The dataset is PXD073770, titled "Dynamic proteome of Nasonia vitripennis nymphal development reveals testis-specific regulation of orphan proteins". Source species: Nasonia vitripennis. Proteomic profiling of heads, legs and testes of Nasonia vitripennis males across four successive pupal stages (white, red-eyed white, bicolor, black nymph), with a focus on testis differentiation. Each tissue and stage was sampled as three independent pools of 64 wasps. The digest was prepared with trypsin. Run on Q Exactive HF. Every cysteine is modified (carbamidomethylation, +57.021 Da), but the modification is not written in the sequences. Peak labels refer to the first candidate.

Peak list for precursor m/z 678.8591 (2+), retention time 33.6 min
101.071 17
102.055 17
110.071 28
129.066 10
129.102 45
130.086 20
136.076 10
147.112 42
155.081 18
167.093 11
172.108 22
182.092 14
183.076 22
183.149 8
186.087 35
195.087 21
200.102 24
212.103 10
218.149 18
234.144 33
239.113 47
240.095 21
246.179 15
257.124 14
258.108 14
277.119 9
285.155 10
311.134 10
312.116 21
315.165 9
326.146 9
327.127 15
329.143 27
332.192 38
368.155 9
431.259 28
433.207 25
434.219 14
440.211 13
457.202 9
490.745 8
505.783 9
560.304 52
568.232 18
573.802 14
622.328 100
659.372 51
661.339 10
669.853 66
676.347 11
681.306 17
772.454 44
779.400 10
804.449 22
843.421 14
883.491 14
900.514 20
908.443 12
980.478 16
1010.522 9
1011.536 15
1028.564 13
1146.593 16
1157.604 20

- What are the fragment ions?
  147.112,y1
218.149,y2
332.192,y3
431.259,y4
560.304,y5
659.372,y6
772.454,y7
900.514,y8
1028.564,y9
1157.604,y10
200.102,b2
329.143,b3
457.202,b4
129.102,y1-H2O
130.086,y1-NH3
315.165,y3-NH3
883.491,y8-NH3
1011.536,y9-NH3
505.783,y9-H2O²⁺
182.092,b2-H2O
183.076,b2-NH3
311.134,b3-H2O
312.116,b3-NH3
568.232,b5-NH3
779.400,b7-H2O
908.443,b8-H2O
101.071,a1
172.108,a2
669.853,p-H2O²⁺
186.087,NA internal
240.095,EQ-H2O internal
257.124,QQ internal
258.108,EQ internal
285.155,VNA internal
102.055,imm. E

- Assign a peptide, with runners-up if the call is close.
  QAEQQLVEVNAK
Conf.: 99%

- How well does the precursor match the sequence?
  A theoretical m/z of 678.8595 puts the error at -0.6 ppm.

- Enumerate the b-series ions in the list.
  b2, b3 and b4.

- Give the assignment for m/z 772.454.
  The peak at m/z 772.454 comes from y7, that is, the last 7 residues (LVEVNAK), charge 1+.

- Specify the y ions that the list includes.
  y1, y2, y3, y4, y5, y6, y7, y8, y9 and y10.